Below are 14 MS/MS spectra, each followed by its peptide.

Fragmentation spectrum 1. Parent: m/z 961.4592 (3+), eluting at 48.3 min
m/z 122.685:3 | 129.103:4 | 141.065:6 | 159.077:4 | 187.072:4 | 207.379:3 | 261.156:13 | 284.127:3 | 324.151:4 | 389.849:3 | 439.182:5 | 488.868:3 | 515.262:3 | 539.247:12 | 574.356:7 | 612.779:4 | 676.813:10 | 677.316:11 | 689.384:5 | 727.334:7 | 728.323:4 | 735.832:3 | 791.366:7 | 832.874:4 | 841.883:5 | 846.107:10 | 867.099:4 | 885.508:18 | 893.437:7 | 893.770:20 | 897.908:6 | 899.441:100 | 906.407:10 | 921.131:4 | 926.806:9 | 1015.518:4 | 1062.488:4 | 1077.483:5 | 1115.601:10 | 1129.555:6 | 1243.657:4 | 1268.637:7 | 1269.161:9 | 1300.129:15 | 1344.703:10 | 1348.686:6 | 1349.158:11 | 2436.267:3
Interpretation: GEPPEDSLSVDHFQTQTEPVDLSINK, strong
Modified residues: none | Formula: C124H192N32O47 | Theoretical neutral mass: 2881.3618 Da | Mass error: -2.1 ppm | Intensity explained: 49% | Bonds covered: 10 of 25 | Source protein: Krueppel-like factor 12 (KLF12, Q9Y4X4)
Peak annotations:
m/z 261.156: y2
m/z 574.356: y5
m/z 689.384: y6
m/z 885.508: y8
m/z 1115.601: y10
m/z 1243.657: y11
m/z 1344.703: y12
m/z 1129.555: y20^2
m/z 1300.129: y23^2
m/z 899.441: y24^3
m/z 187.072: b2
m/z 284.127: b3
m/z 129.103: y1-H2O
m/z 159.077: a2
m/z 439.182: internal PPED

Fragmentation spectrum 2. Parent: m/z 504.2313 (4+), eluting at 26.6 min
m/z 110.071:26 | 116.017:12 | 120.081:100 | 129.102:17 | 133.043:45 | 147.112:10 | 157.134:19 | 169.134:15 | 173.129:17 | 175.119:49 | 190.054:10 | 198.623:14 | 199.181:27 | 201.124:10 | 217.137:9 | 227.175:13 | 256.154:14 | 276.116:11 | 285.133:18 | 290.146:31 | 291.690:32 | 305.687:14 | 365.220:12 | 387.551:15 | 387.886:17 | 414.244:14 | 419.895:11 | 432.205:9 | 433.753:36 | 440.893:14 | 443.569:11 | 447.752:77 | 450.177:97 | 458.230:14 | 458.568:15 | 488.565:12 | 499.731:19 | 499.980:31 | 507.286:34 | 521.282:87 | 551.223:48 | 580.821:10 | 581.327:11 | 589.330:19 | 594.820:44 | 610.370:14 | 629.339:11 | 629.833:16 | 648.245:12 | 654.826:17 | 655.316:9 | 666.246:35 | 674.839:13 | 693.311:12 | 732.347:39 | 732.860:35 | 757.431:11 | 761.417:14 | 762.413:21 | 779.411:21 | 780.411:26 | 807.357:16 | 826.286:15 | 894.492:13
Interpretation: RKEPVFHFFC[Carbamidomethyl]DTC[Carbamidomethyl]DR, very strong
Modified residues: carbamidomethylation on C10 and carbamidomethylation on C13 | Formula: C88H128N26O25S2 | Theoretical neutral mass: 2012.8985 Da | Mass error: -1.2 ppm | Intensity explained: 60% | Bonds covered: 12 of 14 | Source protein: FMR1-interacting protein NUFIP1 (NUFIP1, Q9UHK0)
Peak annotations:
m/z 175.119: y1
m/z 290.146: y2
m/z 450.177: y3
m/z 551.223: y4
m/z 276.116: y4^2
m/z 666.246: y5
m/z 826.286: y6
m/z 414.244: b3
m/z 256.154: b4^2
m/z 610.370: b5
m/z 305.687: b5^2
m/z 757.431: b6
m/z 894.492: b7
m/z 447.752: b7^2
m/z 521.282: b8^2
m/z 594.820: b9^2
m/z 674.839: b10^2
m/z 732.347: b11^2
m/z 488.565: b11^3
m/z 648.245: y5-H2O
m/z 198.623: b3-H2O^2
m/z 499.731: prec-H2O^4
m/z 499.980: prec-NH3^4
m/z 285.133: internal FH
m/z 432.205: internal FHF
m/z 110.071: imm(H)
m/z 120.081: imm(F)
m/z 133.043: imm(C(cam))

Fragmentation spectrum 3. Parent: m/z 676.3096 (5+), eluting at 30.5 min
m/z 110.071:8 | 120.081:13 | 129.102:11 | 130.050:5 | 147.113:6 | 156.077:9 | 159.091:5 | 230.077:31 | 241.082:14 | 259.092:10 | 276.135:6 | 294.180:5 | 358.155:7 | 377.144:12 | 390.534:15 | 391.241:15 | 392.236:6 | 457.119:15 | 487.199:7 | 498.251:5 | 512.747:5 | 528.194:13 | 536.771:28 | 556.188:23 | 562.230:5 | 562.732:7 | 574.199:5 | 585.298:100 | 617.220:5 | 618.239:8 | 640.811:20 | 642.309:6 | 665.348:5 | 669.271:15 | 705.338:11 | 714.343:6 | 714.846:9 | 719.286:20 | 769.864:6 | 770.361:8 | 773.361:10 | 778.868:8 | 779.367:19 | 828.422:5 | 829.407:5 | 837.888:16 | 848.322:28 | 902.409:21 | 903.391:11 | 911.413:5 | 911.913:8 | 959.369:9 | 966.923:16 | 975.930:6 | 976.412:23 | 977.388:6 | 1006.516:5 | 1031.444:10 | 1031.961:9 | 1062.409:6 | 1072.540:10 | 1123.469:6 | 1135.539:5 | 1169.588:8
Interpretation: EDDDVIVNKPHVSDEEEEEPPFYHHPFK, strong
Modified residues: none | Formula: C151H213N37O52 | Theoretical neutral mass: 3376.5160 Da | Mass error: -1.3 ppm | Intensity explained: 64% | Bonds covered: 10 of 27 | Source protein: Protein SON (SON, P18583)
Peak annotations:
m/z 147.113: y1
m/z 294.180: y2
m/z 391.241: y3
m/z 665.348: y5
m/z 828.422: y6
m/z 1072.540: y8
m/z 536.771: y8^2
m/z 1169.588: y9
m/z 585.298: y9^2
m/z 390.534: y9^3
m/z 714.343: y11^2
m/z 778.868: y12^2
m/z 574.199: b5
m/z 911.413: b16^2
m/z 975.930: b17^2
m/z 129.102: y1-H2O
m/z 640.811: y10-H2O^2
m/z 705.338: y11-H2O^2
m/z 769.864: y12-H2O^2
m/z 770.361: y12-NH3^2
m/z 457.119: b4-H2O
m/z 556.188: b5-H2O
m/z 669.271: b6-H2O
m/z 773.361: b14-H2O^2
m/z 837.888: b15-H2O^2
m/z 902.409: b16-H2O^2
m/z 966.923: b17-H2O^2
m/z 1031.444: b18-H2O^2
m/z 241.082: internal EE-H2O
m/z 259.092: internal EE
m/z 779.367: internal PPFYHH
m/z 110.071: imm(H)
m/z 120.081: imm(F)
m/z 714.846: y11^2+i
m/z 911.913: b16^2+i

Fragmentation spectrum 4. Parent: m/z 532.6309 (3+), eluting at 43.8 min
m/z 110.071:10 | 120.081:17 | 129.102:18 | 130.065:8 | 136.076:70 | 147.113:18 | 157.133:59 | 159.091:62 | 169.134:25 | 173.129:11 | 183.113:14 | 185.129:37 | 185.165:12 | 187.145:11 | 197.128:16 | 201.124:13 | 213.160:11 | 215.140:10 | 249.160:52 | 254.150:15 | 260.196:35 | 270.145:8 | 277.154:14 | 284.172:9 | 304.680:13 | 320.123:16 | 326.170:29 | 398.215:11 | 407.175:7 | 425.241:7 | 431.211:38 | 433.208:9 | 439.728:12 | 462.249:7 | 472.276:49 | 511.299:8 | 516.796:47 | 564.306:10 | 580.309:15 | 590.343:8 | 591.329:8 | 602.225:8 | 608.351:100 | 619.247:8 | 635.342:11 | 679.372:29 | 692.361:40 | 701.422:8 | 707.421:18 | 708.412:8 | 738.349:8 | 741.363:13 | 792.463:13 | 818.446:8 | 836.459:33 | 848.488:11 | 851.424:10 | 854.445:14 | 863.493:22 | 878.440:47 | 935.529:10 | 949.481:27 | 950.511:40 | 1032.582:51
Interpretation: IYSSLPVEVPLNHK, very strong
Modified residues: none | Formula: C74H118N18O21 | Theoretical neutral mass: 1594.8719 Da | Mass error: -0.6 ppm | Intensity explained: 40% | Bonds covered: 10 of 13 | Source protein: U11/U12 small nuclear ribonucleoprotein 48 kDa protein (SNRNP48, Q6IEG0)
Peak annotations:
m/z 147.113: y1
m/z 284.172: y2
m/z 398.215: y3
m/z 511.299: y4
m/z 608.351: y5
m/z 304.680: y5^2
m/z 707.421: y6
m/z 836.459: y7
m/z 935.529: y8
m/z 1032.582: y9
m/z 516.796: y9^2
m/z 277.154: b2
m/z 564.306: b5
m/z 129.102: y1-H2O
m/z 591.329: y5-NH3
m/z 818.446: y7-H2O
m/z 433.208: b4-H2O
m/z 249.160: a2
m/z 326.170: internal PVE
m/z 425.241: internal PVEV
m/z 462.249: internal PLNH
m/z 110.071: imm(H)
m/z 136.076: imm(Y)

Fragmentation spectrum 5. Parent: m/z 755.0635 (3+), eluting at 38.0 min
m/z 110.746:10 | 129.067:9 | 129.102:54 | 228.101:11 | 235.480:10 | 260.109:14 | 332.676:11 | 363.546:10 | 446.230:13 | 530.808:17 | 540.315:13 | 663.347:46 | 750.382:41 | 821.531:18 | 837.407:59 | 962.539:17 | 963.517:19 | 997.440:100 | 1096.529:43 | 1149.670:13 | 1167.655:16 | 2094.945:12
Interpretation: VKPQGLVVTSSAVC[Carbamidomethyl]SSPDYLR, strong
Modified residues: carbamidomethylation on C14 | Formula: C98H163N27O32S | Theoretical neutral mass: 2262.1678 Da | Mass error: +0.4 ppm | Intensity explained: 65% | Bonds covered: 6 of 20 | Source protein: Transcription factor Gibbin (AHDC1, Q5TGY3)
Peak annotations:
m/z 663.347: y5
m/z 750.382: y6
m/z 837.407: y7
m/z 997.440: y8
m/z 1096.529: y9
m/z 821.531: b8
m/z 1167.655: b12
m/z 540.315: b11-NH3^2
m/z 1149.670: b12-H2O
m/z 260.109: internal VC[Carbamidomethyl]

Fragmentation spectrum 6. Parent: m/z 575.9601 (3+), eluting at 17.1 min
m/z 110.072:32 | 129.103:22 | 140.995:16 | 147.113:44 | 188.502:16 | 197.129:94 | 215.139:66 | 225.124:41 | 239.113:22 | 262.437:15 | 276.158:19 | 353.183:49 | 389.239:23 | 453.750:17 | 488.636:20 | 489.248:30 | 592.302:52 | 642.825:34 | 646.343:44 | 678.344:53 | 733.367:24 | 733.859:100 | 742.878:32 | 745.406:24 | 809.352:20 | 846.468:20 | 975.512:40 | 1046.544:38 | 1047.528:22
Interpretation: ELQATHAETVQELEK, very strong
Modified residues: none | Formula: C73H120N20O28 | Theoretical neutral mass: 1724.8581 Da | Mass error: +0.2 ppm | Intensity explained: 73% | Bonds covered: 11 of 14 | Source protein: Protein fantom (RPGRIP1L, Q68CZ1)
Peak annotations:
m/z 147.113: y1
m/z 276.158: y2
m/z 389.239: y3
m/z 646.343: y5
m/z 745.406: y6
m/z 846.468: y7
m/z 975.512: y8
m/z 1046.544: y9
m/z 592.302: y10^2
m/z 642.825: y11^2
m/z 678.344: y12^2
m/z 129.103: y1-H2O
m/z 733.859: y13-NH3^2
m/z 225.124: b2-H2O
m/z 353.183: b3-H2O
m/z 733.367: b7-H2O
m/z 215.139: a2
m/z 239.113: internal TH
m/z 110.072: imm(H)

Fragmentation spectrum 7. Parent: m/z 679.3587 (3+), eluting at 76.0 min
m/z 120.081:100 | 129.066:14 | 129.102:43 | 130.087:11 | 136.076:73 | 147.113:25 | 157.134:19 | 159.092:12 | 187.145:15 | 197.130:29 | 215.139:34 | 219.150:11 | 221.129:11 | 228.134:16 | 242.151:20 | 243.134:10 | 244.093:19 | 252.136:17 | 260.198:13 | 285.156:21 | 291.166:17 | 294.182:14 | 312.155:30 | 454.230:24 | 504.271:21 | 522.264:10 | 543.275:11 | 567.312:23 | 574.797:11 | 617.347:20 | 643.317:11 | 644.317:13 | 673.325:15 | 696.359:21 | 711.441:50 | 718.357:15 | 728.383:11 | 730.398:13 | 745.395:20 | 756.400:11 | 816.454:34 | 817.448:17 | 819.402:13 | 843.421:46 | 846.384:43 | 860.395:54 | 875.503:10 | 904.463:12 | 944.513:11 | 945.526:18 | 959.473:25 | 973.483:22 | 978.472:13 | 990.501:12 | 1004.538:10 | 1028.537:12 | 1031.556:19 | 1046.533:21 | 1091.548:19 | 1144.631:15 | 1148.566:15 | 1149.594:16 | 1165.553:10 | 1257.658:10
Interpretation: KLELQVYATFFEIYSGK, strong
Modified residues: none | Formula: C98H146N20O27 | Theoretical neutral mass: 2035.0666 Da | Mass error: -6.1 ppm | Intensity explained: 37% | Bonds covered: 9 of 16 | Source protein: Kinesin-like protein KIF2A (KIF2A, O00139)
Peak annotations:
m/z 147.113: y1
m/z 291.166: y3
m/z 454.230: y4
m/z 567.312: y5
m/z 696.359: y6
m/z 843.421: y7
m/z 990.501: y8
m/z 1091.548: y9
m/z 711.441: b6
m/z 945.526: b8
m/z 129.102: y1-H2O
m/z 130.087: y1-NH3
m/z 973.483: y8-NH3
m/z 120.081: imm(F)
m/z 136.076: imm(Y)

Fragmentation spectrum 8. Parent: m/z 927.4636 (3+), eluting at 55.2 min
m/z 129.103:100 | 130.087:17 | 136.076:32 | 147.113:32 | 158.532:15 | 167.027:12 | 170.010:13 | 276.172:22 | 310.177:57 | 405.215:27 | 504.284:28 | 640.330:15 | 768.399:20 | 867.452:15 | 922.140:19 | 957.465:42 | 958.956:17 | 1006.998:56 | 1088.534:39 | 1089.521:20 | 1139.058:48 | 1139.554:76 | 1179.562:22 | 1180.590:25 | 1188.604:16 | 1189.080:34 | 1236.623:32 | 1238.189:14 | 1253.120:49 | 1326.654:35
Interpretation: KFEVTYVSLQFC[Carbamidomethyl]SPRPESMAIYK, strong
Modified residues: carbamidomethylation on C12 | Formula: C127H194N30O36S2 | Theoretical neutral mass: 2779.3713 Da | Mass error: -0.9 ppm | Intensity explained: 77% | Bonds covered: 10 of 22 | Source protein: Netrin-1 (NTN1, O95631)
Peak annotations:
m/z 147.113: y1
m/z 310.177: y2
m/z 957.465: y16^2
m/z 1006.998: y17^2
m/z 1088.534: y18^2
m/z 1139.058: y19^2
m/z 1188.604: y20^2
m/z 1253.120: y21^2
m/z 1326.654: y22^2
m/z 276.172: b2
m/z 405.215: b3
m/z 504.284: b4
m/z 768.399: b6
m/z 867.452: b7
m/z 1179.562: b20^2
m/z 129.103: y1-H2O
m/z 130.087: y1-NH3
m/z 136.076: imm(Y)
m/z 1139.554: y19^2+i

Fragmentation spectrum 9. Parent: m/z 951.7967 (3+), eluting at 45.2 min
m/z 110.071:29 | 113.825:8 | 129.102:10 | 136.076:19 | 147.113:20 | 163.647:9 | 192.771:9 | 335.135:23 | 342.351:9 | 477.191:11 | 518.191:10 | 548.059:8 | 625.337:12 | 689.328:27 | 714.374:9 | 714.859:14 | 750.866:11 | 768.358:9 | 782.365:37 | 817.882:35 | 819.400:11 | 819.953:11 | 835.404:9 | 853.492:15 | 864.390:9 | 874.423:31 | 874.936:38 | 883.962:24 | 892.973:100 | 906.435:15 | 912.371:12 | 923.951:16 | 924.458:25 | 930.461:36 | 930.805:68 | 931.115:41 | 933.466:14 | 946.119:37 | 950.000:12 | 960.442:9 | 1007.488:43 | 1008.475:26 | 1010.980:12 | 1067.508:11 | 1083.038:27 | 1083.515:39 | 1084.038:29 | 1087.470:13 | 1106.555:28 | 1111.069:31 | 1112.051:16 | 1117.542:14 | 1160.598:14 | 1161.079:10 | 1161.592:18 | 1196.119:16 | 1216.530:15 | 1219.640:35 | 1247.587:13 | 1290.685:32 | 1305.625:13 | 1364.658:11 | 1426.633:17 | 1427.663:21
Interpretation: KDGQM[Oxidation]LPGEDEPLHALVTANTMENVK, very strong
Modified residues: oxidation on M5 | Formula: C120H197N33O43S2 | Theoretical neutral mass: 2852.3684 Da | Mass error: -0.1 ppm | Intensity explained: 44% | Bonds covered: 14 of 25 | Source protein: Splicing factor 1 (SF1, Q15637)
Peak annotations:
m/z 147.113: y1
m/z 835.404: y7
m/z 906.435: y8
m/z 1007.488: y9
m/z 1106.555: y10
m/z 1219.640: y11
m/z 1290.685: y12
m/z 714.374: y13^2
m/z 883.962: y16^2
m/z 1083.038: y20^2
m/z 1305.625: y24^2
m/z 689.328: b6
m/z 1087.470: b10
m/z 1216.530: b11
m/z 1426.633: b13
m/z 782.365: b14^2
m/z 817.882: b15^2
m/z 874.423: b16^2
m/z 923.951: b17^2
m/z 1117.542: b21^2
m/z 1247.587: b23^2
m/z 129.102: y1-H2O
m/z 625.337: b6-CH4SO
m/z 768.358: b7-H2O
m/z 946.119: prec-NH3^3
m/z 110.071: imm(H)
m/z 924.458: b17^2+i

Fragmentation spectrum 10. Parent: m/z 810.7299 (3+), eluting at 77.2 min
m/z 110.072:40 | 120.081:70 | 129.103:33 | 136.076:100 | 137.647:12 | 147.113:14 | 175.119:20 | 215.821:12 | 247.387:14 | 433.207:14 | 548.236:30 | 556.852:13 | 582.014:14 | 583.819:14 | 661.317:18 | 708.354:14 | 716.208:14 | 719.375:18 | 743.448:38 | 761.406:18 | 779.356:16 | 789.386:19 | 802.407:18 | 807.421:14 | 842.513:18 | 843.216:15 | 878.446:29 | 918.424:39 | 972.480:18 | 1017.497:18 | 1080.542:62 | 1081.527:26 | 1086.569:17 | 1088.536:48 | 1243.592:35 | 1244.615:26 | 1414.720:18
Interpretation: KNIFESFVDYVAVEQLDGDNK, very strong
Modified residues: none | Formula: C109H164N26O37 | Theoretical neutral mass: 2429.1751 Da | Mass error: -3.0 ppm | Intensity explained: 54% | Bonds covered: 11 of 20 | Source protein: Ubiquitin carboxyl-terminal hydrolase 7 (USP7, Q93009)
Peak annotations:
m/z 147.113: y1
m/z 433.207: y4
m/z 548.236: y5
m/z 661.317: y6
m/z 789.386: y7
m/z 918.424: y8
m/z 1017.497: y9
m/z 1088.536: y10
m/z 719.375: b6
m/z 1080.542: b9
m/z 1243.592: b10
m/z 129.103: y1-H2O
m/z 120.081: imm(F)
m/z 136.076: imm(Y)

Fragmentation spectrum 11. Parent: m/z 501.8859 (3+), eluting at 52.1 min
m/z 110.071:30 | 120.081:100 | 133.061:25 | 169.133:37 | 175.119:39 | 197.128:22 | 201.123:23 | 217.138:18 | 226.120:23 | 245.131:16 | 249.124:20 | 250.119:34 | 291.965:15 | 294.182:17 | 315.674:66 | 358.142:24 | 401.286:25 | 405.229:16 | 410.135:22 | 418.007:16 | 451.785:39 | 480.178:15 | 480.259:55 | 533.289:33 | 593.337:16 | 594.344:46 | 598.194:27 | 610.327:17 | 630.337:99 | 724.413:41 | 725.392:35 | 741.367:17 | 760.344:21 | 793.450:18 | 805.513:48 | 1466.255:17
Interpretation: M[Oxidation]FDMGFEPQVMR, strong; else MFDM[Oxidation]GFEPQVMR, very weak
Modified residues: oxidation on M1 | Formula: C65H98N16O19S3 | Theoretical neutral mass: 1502.6356 Da | Mass error: +0.2 ppm | Intensity explained: 35% | Bonds covered: 5 of 11 | Source protein: Probable ATP-dependent RNA helicase DDX46 (DDX46, Q7L014)
Peak annotations (top candidate):
m/z 175.119: y1
m/z 405.229: y3
m/z 533.289: y4
m/z 630.337: y5
m/z 315.674: y5^2
m/z 410.135: b3
m/z 741.367: y6-H2O
m/z 120.081: imm(F)

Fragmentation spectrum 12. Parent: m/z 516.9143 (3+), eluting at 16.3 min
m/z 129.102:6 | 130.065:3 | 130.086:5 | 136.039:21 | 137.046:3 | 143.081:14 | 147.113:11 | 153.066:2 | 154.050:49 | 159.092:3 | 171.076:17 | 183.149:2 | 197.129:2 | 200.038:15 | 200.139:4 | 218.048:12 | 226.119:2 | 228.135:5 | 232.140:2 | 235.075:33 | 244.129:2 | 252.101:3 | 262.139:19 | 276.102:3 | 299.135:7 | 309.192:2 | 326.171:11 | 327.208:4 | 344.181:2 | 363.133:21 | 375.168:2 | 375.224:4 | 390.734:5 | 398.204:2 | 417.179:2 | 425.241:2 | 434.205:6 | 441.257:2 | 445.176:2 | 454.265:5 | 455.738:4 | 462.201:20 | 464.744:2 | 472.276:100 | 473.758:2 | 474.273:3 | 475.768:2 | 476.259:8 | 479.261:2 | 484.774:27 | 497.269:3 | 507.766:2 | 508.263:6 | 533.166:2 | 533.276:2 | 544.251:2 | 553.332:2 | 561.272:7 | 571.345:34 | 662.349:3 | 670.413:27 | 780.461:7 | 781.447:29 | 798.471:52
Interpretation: AADC[Carbamidomethyl]DLQITNAQTK, strong
Modified residues: carbamidomethylation on C4 | Formula: C62H105N19O25S | Theoretical neutral mass: 1547.7250 Da | Mass error: -2.5 ppm | Intensity explained: 6% | Bonds covered: 4 of 13 | Source protein: E3 ubiquitin-protein ligase RBBP6 (RBBP6, Q7Z6E9)
Peak annotations:
m/z 147.113: y1
m/z 662.349: y6
m/z 143.081: b2
m/z 533.166: b5
m/z 129.102: y1-H2O
m/z 130.086: y1-NH3

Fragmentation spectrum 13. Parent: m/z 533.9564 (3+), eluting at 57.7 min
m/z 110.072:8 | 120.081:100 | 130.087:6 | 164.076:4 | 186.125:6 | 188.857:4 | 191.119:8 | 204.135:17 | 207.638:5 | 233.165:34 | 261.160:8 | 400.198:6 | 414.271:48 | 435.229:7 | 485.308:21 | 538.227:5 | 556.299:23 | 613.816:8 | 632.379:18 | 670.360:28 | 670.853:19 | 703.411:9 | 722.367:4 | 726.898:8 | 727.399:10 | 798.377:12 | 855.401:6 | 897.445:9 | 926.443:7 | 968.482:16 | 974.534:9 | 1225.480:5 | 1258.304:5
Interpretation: FLLDHGDVAFAPLGK, very strong
Modified residues: none | Formula: C76H114N18O20 | Theoretical neutral mass: 1598.8457 Da | Mass error: +1.1 ppm | Intensity explained: 83% | Bonds covered: 11 of 14 | Source protein: TATA box-binding protein-associated factor RNA polymerase I subunit C (TAF1C, Q15572)
Peak annotations:
m/z 204.135: y2
m/z 414.271: y4
m/z 207.638: y4^2
m/z 485.308: y5
m/z 632.379: y6
m/z 703.411: y7
m/z 974.534: y10
m/z 556.299: y11^2
m/z 613.816: y12^2
m/z 670.360: y13^2
m/z 726.898: y14^2
m/z 261.160: b2
m/z 798.377: b7
m/z 897.445: b8
m/z 968.482: b9
m/z 130.087: y1-NH3
m/z 186.125: y2-H2O
m/z 233.165: a2
m/z 110.072: imm(H)
m/z 120.081: imm(F)
m/z 727.399: y14^2+i

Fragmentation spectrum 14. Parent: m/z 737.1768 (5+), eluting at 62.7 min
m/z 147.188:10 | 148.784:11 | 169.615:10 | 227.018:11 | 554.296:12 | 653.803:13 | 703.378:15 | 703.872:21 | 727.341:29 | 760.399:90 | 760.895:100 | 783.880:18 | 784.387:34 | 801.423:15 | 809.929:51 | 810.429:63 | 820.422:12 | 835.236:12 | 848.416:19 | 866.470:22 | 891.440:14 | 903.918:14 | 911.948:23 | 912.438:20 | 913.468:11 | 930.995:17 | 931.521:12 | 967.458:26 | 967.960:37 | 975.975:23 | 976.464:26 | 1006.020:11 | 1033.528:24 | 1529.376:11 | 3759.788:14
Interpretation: QRLELC[Carbamidomethyl]AVHALNNVLQQQLFSQEAADEIC[Carbamidomethyl]KR, strong
Modified residues: carbamidomethylation on C6 and carbamidomethylation on C29 | Formula: C156H257N49O50S2 | Theoretical neutral mass: 3680.8515 Da | Mass error: -1.1 ppm | Intensity explained: 65% | Bonds covered: 10 of 30 | Source protein: Josephin-2 (JOSD2, Q8TAC2)
Peak annotations:
m/z 891.440: y7
m/z 653.803: y11^2
m/z 727.341: y12^2
m/z 783.880: y13^2
m/z 911.948: y15^2
m/z 975.975: y16^2
m/z 554.296: b9^2
m/z 703.378: b12^2
m/z 760.399: b13^2
m/z 809.929: b14^2
m/z 866.470: b15^2
m/z 967.458: y16-NH3^2
m/z 801.423: b14-NH3^2
m/z 760.895: b13^2+i
m/z 810.429: b14^2+i
m/z 967.960: y16-NH3^2+i

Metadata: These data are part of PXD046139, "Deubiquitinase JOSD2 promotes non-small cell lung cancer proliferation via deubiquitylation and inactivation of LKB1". Sample species: Homo sapiens. Sample details: material: cell lysate affinity pull-down. Digestion protease: trypsin. Tandem mass spectra were obtained on Q Exactive Plus by means of HCD fragmentation.